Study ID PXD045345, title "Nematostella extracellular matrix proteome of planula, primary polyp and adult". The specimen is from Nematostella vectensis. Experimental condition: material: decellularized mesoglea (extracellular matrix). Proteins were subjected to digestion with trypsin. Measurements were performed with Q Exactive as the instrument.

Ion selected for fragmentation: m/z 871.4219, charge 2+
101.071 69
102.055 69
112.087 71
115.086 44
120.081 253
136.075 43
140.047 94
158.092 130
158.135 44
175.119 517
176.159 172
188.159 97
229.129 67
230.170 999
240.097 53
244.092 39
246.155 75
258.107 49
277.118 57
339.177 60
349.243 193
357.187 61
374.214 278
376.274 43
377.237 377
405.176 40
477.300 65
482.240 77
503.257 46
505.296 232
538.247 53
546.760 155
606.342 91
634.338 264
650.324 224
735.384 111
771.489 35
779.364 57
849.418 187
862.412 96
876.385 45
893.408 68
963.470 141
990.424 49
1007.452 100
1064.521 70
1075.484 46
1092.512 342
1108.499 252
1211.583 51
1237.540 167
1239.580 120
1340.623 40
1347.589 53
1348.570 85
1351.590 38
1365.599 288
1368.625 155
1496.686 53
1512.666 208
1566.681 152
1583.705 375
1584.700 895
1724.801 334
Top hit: (tmt)-FQETNNEFEQAR
Chance of being right: 99%
PTMs: a TMT 6/10/11-plex tag on the N-terminus
Monoisotopic mass: 1740.8270 Da
Matched intensity: 69%
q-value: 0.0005
Residues whose order the peaks leave open: none
Peak labels: 101.071: Imm-Q; 102.055: Imm-E; 112.087: Imm-R-17; 120.081: Imm-F; 158.092: y1-17; 175.119: y1; 229.129: y2-17; 230.170: whole tag; 240.097: int QE-18; 244.092: int NE; 246.155: y2; 258.107: int QE; 277.118: int EF; 349.243: a1; 357.187: y3-17; 374.214: y3; 377.237: b1; 405.176: int FEQ; 477.300: a2; 503.257: y4; 505.296: b2; 606.342: a3; 634.338: b3; 650.324: y5; 735.384: b4; 779.364: y6; 862.412: parent-18(2+); 876.385: y7-17; 893.408: y7; 963.470: b6; 990.424: y8-17; 1007.452: y8; 1064.521: a7; 1075.484: b7-17; 1092.512: b7; 1108.499: y9; 1211.583: a8; 1237.540: y10; 1239.580: b8; 1340.623: a9; 1347.589: y11-18; 1348.570: y11-17; 1351.590: b9-17; 1365.599: y11; 1368.625: b9; 1496.686: b10